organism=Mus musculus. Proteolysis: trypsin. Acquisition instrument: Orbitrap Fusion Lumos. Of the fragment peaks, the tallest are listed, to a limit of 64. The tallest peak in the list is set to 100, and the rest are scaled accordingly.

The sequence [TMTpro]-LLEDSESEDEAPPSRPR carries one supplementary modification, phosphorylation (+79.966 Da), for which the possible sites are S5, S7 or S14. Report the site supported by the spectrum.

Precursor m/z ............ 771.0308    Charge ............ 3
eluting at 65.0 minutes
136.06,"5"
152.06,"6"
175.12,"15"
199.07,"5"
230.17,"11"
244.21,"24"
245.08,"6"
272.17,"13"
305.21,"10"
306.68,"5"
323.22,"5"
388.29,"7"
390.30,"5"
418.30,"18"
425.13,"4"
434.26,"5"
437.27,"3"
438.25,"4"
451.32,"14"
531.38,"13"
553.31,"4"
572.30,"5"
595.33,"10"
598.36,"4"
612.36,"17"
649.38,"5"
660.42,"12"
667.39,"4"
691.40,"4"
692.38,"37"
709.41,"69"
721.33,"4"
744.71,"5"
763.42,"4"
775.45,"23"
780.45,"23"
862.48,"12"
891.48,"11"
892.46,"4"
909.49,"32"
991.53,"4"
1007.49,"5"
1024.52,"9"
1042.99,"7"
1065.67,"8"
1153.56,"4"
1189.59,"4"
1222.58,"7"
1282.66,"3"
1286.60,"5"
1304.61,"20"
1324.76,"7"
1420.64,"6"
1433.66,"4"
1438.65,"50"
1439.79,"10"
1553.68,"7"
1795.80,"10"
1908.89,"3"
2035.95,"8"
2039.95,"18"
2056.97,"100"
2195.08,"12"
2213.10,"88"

The modification is located at S7, i.e. [TMTpro]-LLEDSES[Phospho]EDEAPPSRPR. b5 at 862.48 and b6 at 991.53: consistent with S7, not with S5. Evidence: y6 at 709.41, y7 at 780.45 and y8 at 909.49. Fits S7. Does not fit S14.

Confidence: 99%
Ion assignments:
175.12  y1
245.08  int ED
272.17  y2
305.21  intact tag
306.68  y5^2
390.30  a1
418.30  b1
438.25  int PPSR
531.38  b2
595.33  y5-NH3
612.36  y5
660.42  b3
691.40  y6-H2O
692.38  y6-NH3
709.41  y6
763.42  y7-NH3
775.45  b4
780.45  y7
862.48  b5
891.48  y8-H2O
892.46  y8-NH3
909.49  y8
991.53  b6
1007.49  y9-NH3
1024.52  y9
1153.56  y10
1189.59  b8-H3PO4
1222.58  y11-H3PO4
1304.61  b9-H3PO4
1433.66  b10-H3PO4
1438.65  y13-H3PO4
1553.68  y14-H3PO4
1795.80  y16-H3PO4